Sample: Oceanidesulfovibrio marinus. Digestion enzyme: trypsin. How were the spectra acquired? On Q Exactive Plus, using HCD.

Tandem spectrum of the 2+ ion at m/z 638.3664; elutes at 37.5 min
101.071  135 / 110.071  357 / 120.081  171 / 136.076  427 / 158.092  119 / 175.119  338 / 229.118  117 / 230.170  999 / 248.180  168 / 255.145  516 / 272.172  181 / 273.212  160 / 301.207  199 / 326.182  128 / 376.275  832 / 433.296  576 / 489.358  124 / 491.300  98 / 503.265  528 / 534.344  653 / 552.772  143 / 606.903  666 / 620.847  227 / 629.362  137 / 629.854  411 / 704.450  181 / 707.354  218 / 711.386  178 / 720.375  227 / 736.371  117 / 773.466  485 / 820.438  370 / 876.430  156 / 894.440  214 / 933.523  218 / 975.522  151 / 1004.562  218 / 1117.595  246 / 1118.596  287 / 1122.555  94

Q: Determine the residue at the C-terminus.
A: R = arginine.

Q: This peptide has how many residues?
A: Residues: 10.

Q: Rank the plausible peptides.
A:
1) (tmt)-ASDGFLLAPR [0.99]

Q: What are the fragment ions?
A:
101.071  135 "unassigned" / 110.071  357 "unassigned" / 120.081  171 "immonium F" / 136.076  427 "unassigned" / 158.092  119 "y1-NH3" / 175.119  338 "y1" / 229.118  117 "unassigned" / 230.170  999 "intact tag" / 248.180  168 "unassigned" / 255.145  516 "y2-NH3" / 272.172  181 "y2" / 273.212  160 "a1" / 301.207  199 "b1" / 326.182  128 "y3-NH3" / 376.275  832 "unassigned" / 433.296  576 "unassigned" / 489.358  124 "unassigned" / 491.300  98 "unassigned" / 503.265  528 "b3" / 534.344  653 "unassigned" / 552.772  143 "unassigned" / 606.903  666 "unassigned" / 620.847  227 "unassigned" / 629.362  137 "precursor-H2O^2+" / 629.854  411 "precursor-NH3^2+" / 704.450  181 "unassigned" / 707.354  218 "b5" / 711.386  178 "unassigned" / 720.375  227 "unassigned" / 736.371  117 "unassigned" / 773.466  485 "y7" / 820.438  370 "b6" / 876.430  156 "unassigned" / 894.440  214 "unassigned" / 933.523  218 "b7" / 975.522  151 "y9" / 1004.562  218 "b8" / 1117.595  246 "unassigned" / 1118.596  287 "unassigned" / 1122.555  94 "unassigned"

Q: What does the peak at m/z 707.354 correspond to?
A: Peak m/z 707.354 -> b5: the first 5 residues (ASDGF), charge 1+.

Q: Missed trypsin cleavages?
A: Zero.